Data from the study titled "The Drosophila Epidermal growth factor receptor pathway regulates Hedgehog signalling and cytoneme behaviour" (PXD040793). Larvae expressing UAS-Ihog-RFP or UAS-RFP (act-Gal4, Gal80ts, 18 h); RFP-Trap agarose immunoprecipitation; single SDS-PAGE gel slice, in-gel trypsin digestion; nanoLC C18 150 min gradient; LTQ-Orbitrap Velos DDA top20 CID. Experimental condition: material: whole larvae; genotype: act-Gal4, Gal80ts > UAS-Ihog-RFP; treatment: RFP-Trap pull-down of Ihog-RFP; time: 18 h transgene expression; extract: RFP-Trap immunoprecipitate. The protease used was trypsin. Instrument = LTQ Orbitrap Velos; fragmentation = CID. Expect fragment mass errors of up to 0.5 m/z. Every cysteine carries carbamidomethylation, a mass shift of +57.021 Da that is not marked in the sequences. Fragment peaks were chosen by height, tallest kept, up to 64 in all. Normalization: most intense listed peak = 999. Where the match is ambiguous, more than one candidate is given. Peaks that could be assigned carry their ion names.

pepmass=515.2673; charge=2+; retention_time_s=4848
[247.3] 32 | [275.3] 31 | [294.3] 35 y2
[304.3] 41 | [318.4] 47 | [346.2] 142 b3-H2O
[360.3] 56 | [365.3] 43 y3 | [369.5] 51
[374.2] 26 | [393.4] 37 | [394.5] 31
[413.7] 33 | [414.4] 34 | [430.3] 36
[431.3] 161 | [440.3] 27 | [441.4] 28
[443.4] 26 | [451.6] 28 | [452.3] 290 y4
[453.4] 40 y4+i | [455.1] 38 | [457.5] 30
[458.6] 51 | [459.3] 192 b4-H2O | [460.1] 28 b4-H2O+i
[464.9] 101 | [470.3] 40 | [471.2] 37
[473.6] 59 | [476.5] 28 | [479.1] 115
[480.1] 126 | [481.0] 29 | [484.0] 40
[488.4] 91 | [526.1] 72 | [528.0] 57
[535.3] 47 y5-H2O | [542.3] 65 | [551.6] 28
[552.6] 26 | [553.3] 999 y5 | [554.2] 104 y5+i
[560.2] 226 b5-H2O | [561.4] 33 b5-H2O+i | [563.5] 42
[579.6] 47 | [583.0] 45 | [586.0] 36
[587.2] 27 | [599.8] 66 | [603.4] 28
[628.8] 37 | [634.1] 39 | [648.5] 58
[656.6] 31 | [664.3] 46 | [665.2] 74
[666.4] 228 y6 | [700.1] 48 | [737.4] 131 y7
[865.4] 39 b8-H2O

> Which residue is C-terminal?
K, lysine.

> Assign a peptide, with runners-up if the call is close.
EYALTSAFK
Assignment confidence: almost certain, 99%
Lower-ranked matches: none

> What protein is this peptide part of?
Uncharacterized protein CG5902 (CG5902, Q9VCF0), residues 109 to 117.